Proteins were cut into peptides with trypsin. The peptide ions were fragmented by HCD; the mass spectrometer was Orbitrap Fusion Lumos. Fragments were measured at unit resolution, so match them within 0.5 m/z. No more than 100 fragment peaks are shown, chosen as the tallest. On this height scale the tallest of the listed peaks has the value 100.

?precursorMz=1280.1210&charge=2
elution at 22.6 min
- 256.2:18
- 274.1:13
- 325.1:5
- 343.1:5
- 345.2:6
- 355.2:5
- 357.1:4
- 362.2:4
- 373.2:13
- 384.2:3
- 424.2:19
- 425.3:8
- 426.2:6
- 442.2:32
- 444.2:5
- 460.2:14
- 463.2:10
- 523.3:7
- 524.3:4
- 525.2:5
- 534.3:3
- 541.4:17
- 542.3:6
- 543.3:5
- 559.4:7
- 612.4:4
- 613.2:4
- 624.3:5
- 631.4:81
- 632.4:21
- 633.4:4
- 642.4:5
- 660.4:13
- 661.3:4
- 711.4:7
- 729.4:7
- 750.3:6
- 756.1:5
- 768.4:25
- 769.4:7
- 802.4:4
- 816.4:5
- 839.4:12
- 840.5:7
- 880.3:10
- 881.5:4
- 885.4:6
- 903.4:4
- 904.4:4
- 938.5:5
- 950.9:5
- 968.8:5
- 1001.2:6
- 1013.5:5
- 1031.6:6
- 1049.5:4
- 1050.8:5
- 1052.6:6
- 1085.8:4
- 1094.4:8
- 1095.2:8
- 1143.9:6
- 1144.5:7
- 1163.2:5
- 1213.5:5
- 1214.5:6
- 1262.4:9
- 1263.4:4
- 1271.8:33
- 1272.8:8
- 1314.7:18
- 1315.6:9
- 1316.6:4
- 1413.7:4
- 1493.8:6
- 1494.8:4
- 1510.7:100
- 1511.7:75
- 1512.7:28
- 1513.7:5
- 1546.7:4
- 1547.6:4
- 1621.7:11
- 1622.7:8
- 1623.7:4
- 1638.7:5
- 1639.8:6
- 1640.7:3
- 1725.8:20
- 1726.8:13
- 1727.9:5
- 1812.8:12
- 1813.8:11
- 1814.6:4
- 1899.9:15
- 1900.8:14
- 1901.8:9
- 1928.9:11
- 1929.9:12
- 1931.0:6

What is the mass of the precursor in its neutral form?
Take the m/z, subtract 1.00728, multiply what remains by 2, and you get 2558.227 Da.

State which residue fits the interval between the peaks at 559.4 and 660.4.
Observed 101.0, residue mass 101.0, matched to threonine (T).

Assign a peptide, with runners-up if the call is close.
* SSVVSVTSSSQPVTC(cm)NVAHPATNTK	99%

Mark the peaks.
362.2 is y3, 463.2 is y4, 534.3 is y5, 631.4 is y6, 768.4 is y7, 839.4 is y8, 938.5 is y9, 1052.6 is y10, 1213.5 is y11, 1314.7 is y12, 1413.7 is y13, 1510.7 is y14, 1638.7 is y15, 1725.8 is y16, 1812.8 is y17, 1899.9 is y18, 1094.4 is y21 2+, 274.1 is b3, 373.2 is b4, 460.2 is b5, 559.4 is b6, 660.4 is b7, 1049.5 is b11, 1621.7 is b16, 1928.9 is b19, 750.3 is y7-H2O, 1493.8 is y14-NH3, 256.2 is b3-H2O, 355.2 is b4-H2O, 442.2 is b5-H2O, 541.4 is b6-H2O, 642.4 is b7-H2O, 729.4 is b8-H2O, 816.4 is b9-H2O, 903.4 is b10-H2O, 1031.6 is b11-H2O, 661.3 is b7 iso1, 769.4 is y7 iso1, 840.5 is y8 iso1, 1315.6 is y12 iso1, 1494.8 is y14-NH3 iso1, 1511.7 is y14 iso1, 1622.7 is b16 iso1, 1639.8 is y15 iso1, 1726.8 is y16 iso1, 1813.8 is y17 iso1, 1900.8 is y18 iso1, 1929.9 is b19 iso1